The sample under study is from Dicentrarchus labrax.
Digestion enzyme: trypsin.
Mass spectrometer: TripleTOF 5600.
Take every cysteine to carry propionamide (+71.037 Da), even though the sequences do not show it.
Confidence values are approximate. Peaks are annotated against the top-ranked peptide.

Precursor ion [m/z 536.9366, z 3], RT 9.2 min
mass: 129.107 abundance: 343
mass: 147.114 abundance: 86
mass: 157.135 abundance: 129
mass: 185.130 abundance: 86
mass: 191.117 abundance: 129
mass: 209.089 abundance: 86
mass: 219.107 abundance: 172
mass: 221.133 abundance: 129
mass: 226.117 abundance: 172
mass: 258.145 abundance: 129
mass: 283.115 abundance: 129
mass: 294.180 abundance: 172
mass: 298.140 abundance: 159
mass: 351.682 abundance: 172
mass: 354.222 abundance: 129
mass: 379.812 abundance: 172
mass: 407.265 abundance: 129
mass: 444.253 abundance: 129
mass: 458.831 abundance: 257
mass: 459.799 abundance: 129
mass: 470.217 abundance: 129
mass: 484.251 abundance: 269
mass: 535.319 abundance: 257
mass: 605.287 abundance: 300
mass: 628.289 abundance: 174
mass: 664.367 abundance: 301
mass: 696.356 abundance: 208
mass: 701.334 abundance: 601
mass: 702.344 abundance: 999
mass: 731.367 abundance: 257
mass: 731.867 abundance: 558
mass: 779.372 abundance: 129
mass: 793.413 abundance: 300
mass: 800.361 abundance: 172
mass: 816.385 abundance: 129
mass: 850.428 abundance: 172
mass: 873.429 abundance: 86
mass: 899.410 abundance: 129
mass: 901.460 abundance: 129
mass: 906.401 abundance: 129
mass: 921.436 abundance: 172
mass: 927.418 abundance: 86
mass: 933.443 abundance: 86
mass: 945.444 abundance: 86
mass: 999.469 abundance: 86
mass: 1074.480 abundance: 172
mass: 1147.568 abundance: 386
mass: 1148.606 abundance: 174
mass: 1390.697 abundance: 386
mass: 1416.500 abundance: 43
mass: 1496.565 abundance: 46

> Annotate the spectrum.
147.114 = y1, 535.319 = y4, 664.367 = y5, 793.413 = y6, 850.428 = y7, 1147.568 = y10, 1390.697 = y12, 731.367 = y13^2+, 816.385 = b8, 945.444 = b9, 1074.480 = b10, 258.145 = y2-NH3, 927.418 = b9-H2O, 191.117 = a2, 298.140 = int(PEA)

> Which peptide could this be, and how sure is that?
{"FADKPEAGEEFIQK": 0.99}

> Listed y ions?
y1, y4, y5, y6, y7, y10, y12 and y13.